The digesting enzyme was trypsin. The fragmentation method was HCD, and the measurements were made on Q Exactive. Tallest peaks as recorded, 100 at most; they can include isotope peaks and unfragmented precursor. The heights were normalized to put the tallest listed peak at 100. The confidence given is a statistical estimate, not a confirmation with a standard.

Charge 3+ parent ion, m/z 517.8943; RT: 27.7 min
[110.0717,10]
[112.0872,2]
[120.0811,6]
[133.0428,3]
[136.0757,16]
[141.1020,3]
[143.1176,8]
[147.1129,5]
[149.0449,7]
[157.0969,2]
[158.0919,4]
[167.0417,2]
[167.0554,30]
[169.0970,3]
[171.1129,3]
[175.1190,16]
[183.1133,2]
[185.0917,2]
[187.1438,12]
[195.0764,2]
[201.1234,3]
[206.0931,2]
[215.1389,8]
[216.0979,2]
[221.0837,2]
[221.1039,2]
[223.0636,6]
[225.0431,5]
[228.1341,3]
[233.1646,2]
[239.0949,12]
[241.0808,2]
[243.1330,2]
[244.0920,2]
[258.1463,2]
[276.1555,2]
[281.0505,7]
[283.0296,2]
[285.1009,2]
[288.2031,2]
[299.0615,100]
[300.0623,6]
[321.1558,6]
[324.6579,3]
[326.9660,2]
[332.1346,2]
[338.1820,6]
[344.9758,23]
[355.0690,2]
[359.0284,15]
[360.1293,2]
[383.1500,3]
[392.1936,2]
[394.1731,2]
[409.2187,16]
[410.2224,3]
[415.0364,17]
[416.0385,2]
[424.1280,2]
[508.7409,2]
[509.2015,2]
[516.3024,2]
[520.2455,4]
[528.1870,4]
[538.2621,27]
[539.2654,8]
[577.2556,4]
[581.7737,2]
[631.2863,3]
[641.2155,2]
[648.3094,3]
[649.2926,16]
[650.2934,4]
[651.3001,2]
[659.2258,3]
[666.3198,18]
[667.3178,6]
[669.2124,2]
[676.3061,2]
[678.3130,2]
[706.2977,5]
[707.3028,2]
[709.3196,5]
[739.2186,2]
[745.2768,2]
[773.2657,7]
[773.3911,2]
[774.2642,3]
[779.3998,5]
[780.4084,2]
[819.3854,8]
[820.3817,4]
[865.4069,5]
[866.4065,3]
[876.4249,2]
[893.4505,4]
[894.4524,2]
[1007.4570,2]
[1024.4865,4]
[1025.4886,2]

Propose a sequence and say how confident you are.
NEM(ox)HMNIQEAYR
Conf.: 98%

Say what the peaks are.
538.26 y4 | 666.32 y5 | 409.22 y3 | 649.29 y5-NH3 | 175.12 y1 | 136.08 imm(Y) | 110.07 imm(H) | 539.27 y4 M+1 | 773.27 b6 | 321.16 y2-NH3 | 338.18 y2 | 667.32 y5 M+1 | 779.40 y6 | 158.09 y1-NH3 | 893.45 y7 | 528.19 b4 | 650.29 y5-NH3 M+1 | 520.25 y4-H2O | 1024.49 y8 | 659.23 b5 | 324.66 y5-H2O^2+ | 648.31 y5-H2O | 774.26 b6 M+1 | 410.22 y3 M+1 | 383.15 internal HMN | 216.10 a2 | 1025.49 y8 M+1 | 876.42 y7-NH3 | 1007.46 y8-NH3 | 244.09 b2 | 894.45 y7 M+1 | 112.09 imm(R-NH3) | 641.22 b5-H2O | 392.19 y3-NH3 | 780.41 y6 M+1 | 651.30 y5-NH3 M+2 | 745.28 a6